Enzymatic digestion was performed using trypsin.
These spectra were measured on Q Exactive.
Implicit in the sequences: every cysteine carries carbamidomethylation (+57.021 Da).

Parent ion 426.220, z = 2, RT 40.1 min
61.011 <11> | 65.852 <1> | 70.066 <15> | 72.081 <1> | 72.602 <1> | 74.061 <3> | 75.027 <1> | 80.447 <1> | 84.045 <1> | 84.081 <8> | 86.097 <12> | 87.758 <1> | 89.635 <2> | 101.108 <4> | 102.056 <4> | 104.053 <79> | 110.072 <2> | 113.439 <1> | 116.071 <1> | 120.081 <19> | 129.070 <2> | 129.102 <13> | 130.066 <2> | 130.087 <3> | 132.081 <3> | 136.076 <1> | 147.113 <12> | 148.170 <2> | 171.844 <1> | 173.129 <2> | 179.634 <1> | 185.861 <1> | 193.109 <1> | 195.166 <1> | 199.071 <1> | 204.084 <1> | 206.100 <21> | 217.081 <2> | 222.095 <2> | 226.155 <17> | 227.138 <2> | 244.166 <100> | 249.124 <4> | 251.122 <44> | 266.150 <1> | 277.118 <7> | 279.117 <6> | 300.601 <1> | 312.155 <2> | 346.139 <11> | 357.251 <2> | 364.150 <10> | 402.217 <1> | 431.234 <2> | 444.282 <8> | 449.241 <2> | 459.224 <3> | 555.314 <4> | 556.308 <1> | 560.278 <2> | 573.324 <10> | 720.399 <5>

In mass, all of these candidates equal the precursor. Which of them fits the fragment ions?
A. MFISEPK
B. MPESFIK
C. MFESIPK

C, i.e. MFESIPK. Matched b and y ion counts: 5 for A, 2 for B and 7 for C.

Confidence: confident, 99%
Peak assignments: 147.113 y1, 244.166 y2, 357.251 y3, 444.282 y4, 573.324 y5, 720.399 y6, 279.117 b2, 129.102 y1-H2O, 130.087 y1-NH3, 226.155 y2-H2O, 227.138 y2-NH3, 555.314 y5-H2O, 251.122 a2, 199.071 int. ES-H2O, 217.081 int. ES, 249.124 int. FE-CO, 277.118 int. FE, 346.139 int. FES-H2O, 364.150 int. FES, 70.066 Imm-P, 84.045 Imm-E-H2O, 84.081 Imm-K-NH3, 86.097 Imm-L/I, 101.108 Imm-K, 102.056 Imm-E, 104.053 Imm-M, 120.081 Imm-F